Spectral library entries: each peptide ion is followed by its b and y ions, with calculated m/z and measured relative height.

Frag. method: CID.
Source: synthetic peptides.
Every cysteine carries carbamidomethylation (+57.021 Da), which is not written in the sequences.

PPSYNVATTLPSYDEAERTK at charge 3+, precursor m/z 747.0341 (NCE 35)
-----
1195.559   100 y10,
598.283   81 y10^2,
1044.536   36 b10,
729.357   32 b7,
1071.521   30 y19^2,
931.452   29 b9,
848.411   26 y7,
658.320   25 b6,
791.391   24 y14^2,
1022.995   19 y18^2,
733.384   18 y6,
1098.506   17 y9,
604.341   16 y5,
1011.474   13 y8,
367.196   12 y6^2,
654.825   12 y11^2,
404.262   11 y3,
506.241   10 y8^2,
830.404   10 b8,
1046.995   10 b19^2,
533.304   9 y4,
559.251   9 b5,
897.947   9 y16^2,
979.479   9 y17^2,
996.471   9 b18^2,
840.926   8 y15^2,
445.208   7 b4,
705.349   7 y12^2,
1506.711   6 b14,
549.757   4 y9^2,
755.873   3 y13^2,
248.160   2 y2,
282.145   2 b3,
424.709   2 y7^2,
1228.621   2 b12,
1308.643   2 y11,
1409.691   2 y12,
302.674   1 y5^2
-----

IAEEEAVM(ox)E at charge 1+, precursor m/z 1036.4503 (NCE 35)
-----
742.362   100 b7,
889.397   74 b8,
643.293   33 b6,
852.329   8 y7,
572.256   6 b5,
594.244   6 y5,
465.201   5 y4,
723.287   5 y6,
443.214   3 b4,
394.164   2 y3,
295.096   1 y2
-----

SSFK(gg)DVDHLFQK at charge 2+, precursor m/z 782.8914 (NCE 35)
-----
695.859   100 y10^2,
672.383   68 y5,
1001.505   63 y8,
1290.611   50 b10,
622.325   45 y9^2,
1143.543   45 b9,
886.478   39 y7,
709.839   37 b11^2,
422.240   35 y3,
893.400   32 b7,
1418.670   32 b11,
535.324   24 y4,
1030.459   23 b8,
739.375   22 y11^2,
564.278   18 b4,
679.305   18 b5,
645.809   17 b10^2,
572.275   13 b9^2,
275.171   9 y2,
1243.643   8 y9,
501.256   6 y8^2,
515.733   6 b8^2,
389.690   5 b6^2,
1390.711   5 y10,
787.410   4 y6,
443.743   3 y7^2,
322.140   1 b3,
394.208   1 y6^2,
447.204   1 b7^2
-----

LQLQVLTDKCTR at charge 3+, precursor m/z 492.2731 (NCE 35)
-----
617.335   100 y10^2,
681.364   11 y11^2,
242.150   9 b2,
560.793   6 y9^2,
390.687   2 y6^2,
355.234   1 b3,
447.229   1 y7^2
-----

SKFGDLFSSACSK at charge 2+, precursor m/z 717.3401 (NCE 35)
-----
1218.546   100 y11,
1071.478   55 y10,
786.345   54 y7,
899.429   45 y8,
639.277   42 y6,
535.251   27 b5,
795.404   21 b7,
648.335   18 b6,
1014.456   17 y9,
552.245   15 y5,
363.203   13 b3,
673.824   10 y12^2,
1200.535   10 b11,
882.436   9 b8,
216.134   8 b2,
394.175   7 y3,
1040.505   7 b10,
465.213   6 y4,
1287.567   5 b12,
536.242   4 y10^2,
609.777   4 y11^2,
969.468   4 b9,
234.145   3 y2,
420.224   3 b4,
320.142   2 y6^2,
600.771   1 b11^2
-----